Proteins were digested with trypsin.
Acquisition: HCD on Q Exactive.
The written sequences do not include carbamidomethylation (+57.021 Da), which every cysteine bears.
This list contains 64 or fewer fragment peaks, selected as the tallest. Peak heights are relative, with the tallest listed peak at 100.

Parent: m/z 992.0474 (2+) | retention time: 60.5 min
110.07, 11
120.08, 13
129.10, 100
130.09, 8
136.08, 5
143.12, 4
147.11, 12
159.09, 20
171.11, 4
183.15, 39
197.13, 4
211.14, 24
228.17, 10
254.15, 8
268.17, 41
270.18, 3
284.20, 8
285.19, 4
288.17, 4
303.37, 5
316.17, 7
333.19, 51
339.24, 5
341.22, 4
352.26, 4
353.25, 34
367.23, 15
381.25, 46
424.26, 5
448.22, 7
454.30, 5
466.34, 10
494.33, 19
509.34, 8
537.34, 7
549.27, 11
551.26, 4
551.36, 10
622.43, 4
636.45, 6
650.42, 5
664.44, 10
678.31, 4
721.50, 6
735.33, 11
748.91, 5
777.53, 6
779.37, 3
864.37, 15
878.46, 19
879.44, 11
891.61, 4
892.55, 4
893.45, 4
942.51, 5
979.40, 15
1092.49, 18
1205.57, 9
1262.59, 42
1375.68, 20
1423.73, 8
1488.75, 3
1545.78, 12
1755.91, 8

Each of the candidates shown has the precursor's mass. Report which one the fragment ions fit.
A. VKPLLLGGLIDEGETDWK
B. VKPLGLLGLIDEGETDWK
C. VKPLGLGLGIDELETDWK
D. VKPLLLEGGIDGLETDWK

VKPLGLLGLIDEGETDWK (B).

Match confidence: confident
Peak identities: y1 147.11 | y2 333.19 | y3 448.22 | y4 549.27 | y5 678.31 | y6 735.33 | y7 864.37 | y8 979.40 | y9 1092.49 | y10 1205.57 | y11 1262.59 | y12 1375.68 | y13 1488.75 | y14 1545.78 | y16 1755.91 | y16++ 878.46 | y17++ 942.51 | b2 228.17 | b7 721.50 | b9 891.61 | y1-H2O 129.10 | y1-NH3 130.09 | y2-NH3 316.17 | b2-NH3 211.14 | b10-NH3++ 494.33 | b11-H2O++ 551.36 | internal LG-CO 143.12 | internal LG 171.11 | internal PLG 268.17 | internal LGL 284.20 | internal KPL 339.24 | internal GLLG 341.22 | internal PLGL 381.25 | imm. W 159.09